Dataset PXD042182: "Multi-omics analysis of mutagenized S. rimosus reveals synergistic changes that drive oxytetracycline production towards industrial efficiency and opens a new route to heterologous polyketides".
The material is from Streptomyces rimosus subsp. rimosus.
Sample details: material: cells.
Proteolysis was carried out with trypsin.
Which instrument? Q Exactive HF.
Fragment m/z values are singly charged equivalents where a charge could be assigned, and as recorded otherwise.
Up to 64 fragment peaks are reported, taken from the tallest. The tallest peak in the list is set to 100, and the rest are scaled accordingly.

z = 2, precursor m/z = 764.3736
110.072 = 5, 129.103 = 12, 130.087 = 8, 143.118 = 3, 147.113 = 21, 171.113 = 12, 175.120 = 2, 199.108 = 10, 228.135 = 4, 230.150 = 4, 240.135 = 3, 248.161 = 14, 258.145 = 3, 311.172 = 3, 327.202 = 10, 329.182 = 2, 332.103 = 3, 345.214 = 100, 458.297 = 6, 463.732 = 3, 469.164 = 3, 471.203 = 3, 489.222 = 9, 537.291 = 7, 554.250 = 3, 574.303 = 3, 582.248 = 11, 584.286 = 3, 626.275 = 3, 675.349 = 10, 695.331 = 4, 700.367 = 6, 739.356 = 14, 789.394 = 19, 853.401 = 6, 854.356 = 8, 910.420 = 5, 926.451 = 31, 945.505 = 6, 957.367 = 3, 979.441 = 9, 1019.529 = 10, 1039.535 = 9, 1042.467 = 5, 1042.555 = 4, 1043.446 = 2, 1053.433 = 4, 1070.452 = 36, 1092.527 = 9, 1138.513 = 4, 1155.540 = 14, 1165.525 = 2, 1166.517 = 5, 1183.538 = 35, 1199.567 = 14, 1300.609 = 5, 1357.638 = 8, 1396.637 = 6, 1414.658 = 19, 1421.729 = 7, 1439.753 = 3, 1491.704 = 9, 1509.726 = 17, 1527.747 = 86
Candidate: LGGTC(+57.02)LHNGC(+57.02)IPTK (99%)
Chemical formula: C63H106N20O20S2
Theoretical neutral mass: 1526.7334 Da
Explained intensity: 79%
Bonds covered: 13 of 13
Organism: Streptomyces rimosus
Measured neutral mass: 1526.733 Da
Stretches of unproven order: none
Fragment matches:
110.072 = 5 "imm(H)", 129.103 = 12 "y1-H2O", 130.087 = 8 "y1-NH3", 143.118 = 3 "a2", 147.113 = 21 "y1", 171.113 = 12 "b2", 175.120 = 2 "n/a", 199.108 = 10 "int(PT)", 228.135 = 4 "b3", 230.150 = 4 "y2-H2O", 240.135 = 3 "n/a", 248.161 = 14 "y2", 258.145 = 3 "n/a", 311.172 = 3 "b4-H2O", 327.202 = 10 "y3-H2O", 329.182 = 2 "b4", 332.103 = 3 "int(NGC(+57.02))", 345.214 = 100 "y3", 458.297 = 6 "y4", 463.732 = 3 "y8++", 469.164 = 3 "int(HNGC(+57.02))", 471.203 = 3 "b5-H2O", 489.222 = 9 "n/a", 537.291 = 7 "n/a", 554.250 = 3 "n/a", 574.303 = 3 "n/a", 582.248 = 11 "n/a", 584.286 = 3 "b6-H2O", 626.275 = 3 "n/a", 675.349 = 10 "y6", 695.331 = 4 "n/a", 700.367 = 6 "n/a", 739.356 = 14 "b7", 789.394 = 19 "y7", 853.401 = 6 "b8", 854.356 = 8 "n/a", 910.420 = 5 "b9", 926.451 = 31 "y8", 945.505 = 6 "n/a", 957.367 = 3 "n/a", 979.441 = 9 "n/a", 1019.529 = 10 "n/a", 1039.535 = 9 "y9", 1042.467 = 5 "n/a", 1042.555 = 4 "n/a", 1043.446 = 2 "n/a", 1053.433 = 4 "b10-NH3", 1070.452 = 36 "b10", 1092.527 = 9 "n/a", 1138.513 = 4 "n/a", 1155.540 = 14 "a11", 1165.525 = 2 "b11-H2O", 1166.517 = 5 "b11-NH3", 1183.538 = 35 "b11", 1199.567 = 14 "y10", 1300.609 = 5 "y11", 1357.638 = 8 "y12", 1396.637 = 6 "y13-H2O", 1414.658 = 19 "y13", 1421.729 = 7 "n/a", 1439.753 = 3 "n/a", 1491.704 = 9 "n/a", 1509.726 = 17 "n/a", 1527.747 = 86 "prec"